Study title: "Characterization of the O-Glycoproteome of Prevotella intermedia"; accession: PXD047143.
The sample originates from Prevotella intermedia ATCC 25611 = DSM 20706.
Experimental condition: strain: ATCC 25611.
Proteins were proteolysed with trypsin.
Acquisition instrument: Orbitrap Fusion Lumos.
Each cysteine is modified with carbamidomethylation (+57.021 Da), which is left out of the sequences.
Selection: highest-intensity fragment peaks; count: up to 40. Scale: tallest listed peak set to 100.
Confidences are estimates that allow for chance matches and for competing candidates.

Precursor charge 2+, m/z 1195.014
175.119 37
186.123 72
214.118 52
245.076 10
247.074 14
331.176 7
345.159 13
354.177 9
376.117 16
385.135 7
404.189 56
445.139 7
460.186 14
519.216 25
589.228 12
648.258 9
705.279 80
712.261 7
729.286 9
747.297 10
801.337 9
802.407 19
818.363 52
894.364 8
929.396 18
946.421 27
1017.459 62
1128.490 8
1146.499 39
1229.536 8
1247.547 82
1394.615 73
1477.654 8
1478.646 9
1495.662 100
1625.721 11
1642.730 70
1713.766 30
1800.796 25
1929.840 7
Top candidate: NVMDESAFTFTEAQLGEDNDR 99%
Formula: C99H149N27O40S; Calculated mass: 2388.0176 Da; Measured neutral mass: 2388.013 Da; Specificity: one end was not made by the enzyme; Order not fixed by the main ion series: N1-V2, N19-D20
Peaks accounted for: {"175.119": "y1", "186.123": "a2", "214.118": "b2", "245.076": "int. DE", "247.074": "int. MD", "345.159": "b3", "376.117": "int. MDE", "404.189": "y3", "460.186": "b4", "519.216": "y4", "589.228": "b5", "648.258": "y5", "705.279": "y6", "729.286": "b7-H2O", "747.297": "b7", "801.337": "y7-NH3", "818.363": "y7", "894.364": "b8", "929.396": "y8-NH3", "946.421": "y8", "1017.459": "y9", "1128.490": "y10-H2O", "1146.499": "y10", "1229.536": "y11-H2O", "1247.547": "y11", "1394.615": "y12", "1477.654": "y13-H2O", "1478.646": "y13-NH3", "1495.662": "y13", "1642.730": "y14", "1713.766": "y15", "1800.796": "y16", "1929.840": "y17"}